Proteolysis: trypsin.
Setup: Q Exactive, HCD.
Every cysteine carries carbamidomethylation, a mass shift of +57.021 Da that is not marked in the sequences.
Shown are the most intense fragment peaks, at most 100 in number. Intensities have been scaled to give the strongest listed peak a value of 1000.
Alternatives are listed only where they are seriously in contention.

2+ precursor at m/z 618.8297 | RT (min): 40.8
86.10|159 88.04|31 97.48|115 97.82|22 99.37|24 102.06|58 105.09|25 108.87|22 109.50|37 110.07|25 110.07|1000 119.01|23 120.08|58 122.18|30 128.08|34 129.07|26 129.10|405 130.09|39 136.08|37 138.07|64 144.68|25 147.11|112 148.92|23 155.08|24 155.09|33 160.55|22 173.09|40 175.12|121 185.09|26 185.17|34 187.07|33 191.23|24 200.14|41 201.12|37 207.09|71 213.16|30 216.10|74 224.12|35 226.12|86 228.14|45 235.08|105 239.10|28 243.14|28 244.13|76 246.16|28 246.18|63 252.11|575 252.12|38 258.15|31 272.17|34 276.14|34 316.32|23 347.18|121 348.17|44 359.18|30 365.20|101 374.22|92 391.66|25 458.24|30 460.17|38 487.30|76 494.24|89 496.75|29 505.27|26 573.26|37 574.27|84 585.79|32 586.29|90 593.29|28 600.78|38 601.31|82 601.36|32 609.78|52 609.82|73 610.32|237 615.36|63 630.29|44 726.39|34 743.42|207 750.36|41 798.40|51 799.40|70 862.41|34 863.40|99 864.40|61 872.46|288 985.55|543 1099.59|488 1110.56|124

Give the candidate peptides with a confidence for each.
HNLEQQIQAR
ID confidence: very strong

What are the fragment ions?
110.07 (imm. H), 252.11 (b2), 985.55 (y8), 1099.59 (y9), 872.46 (y7), 610.32 (precursor-NH3^2), 743.42 (y6), 86.10 (imm. L/I), 347.18 (b3-H2O), 175.12 (y1), 235.08 (b2-NH3), 365.20 (b3), 374.22 (y3), 494.24 (b4), 487.30 (y4), 609.82 (precursor-H2O^2), 615.36 (y5), 102.06 (imm. E), 228.14 (int. NL), 348.17 (b3-NH3), 200.14 (int. NL-CO), 750.36 (b6), 224.12 (a2), 726.39 (y6-NH3), 246.16 (y2), 243.14 (int. LE)

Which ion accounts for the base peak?
The peak at m/z 110.07 is the ion imm. H, which here means the immonium ion of histidine.

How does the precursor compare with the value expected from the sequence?
Since the calculated m/z is 618.8258, the error works out to +6.3 ppm.

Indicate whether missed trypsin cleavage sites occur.
No.